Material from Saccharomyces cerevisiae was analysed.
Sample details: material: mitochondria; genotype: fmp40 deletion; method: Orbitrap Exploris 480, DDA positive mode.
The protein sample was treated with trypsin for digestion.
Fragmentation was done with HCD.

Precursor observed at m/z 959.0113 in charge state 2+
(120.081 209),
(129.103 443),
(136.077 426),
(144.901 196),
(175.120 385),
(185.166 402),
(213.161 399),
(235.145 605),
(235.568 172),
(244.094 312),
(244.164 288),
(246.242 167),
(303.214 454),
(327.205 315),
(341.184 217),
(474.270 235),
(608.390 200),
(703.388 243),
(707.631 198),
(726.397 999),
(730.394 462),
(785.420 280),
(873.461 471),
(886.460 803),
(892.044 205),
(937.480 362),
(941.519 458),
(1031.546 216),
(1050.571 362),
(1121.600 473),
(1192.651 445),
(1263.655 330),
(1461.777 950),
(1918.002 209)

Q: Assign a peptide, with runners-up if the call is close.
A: VINEPTAAALSFGIDDKR (high)

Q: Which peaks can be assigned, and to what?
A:
ion	m/z
F immonium	120.081
y1	175.120
a2	185.166
b2	213.161
y2	303.214
b3	327.205
internal-PTAA	341.184
y6	703.388
y8	937.480
y9	1050.571
y10	1121.600
y11	1192.651
y14	1461.777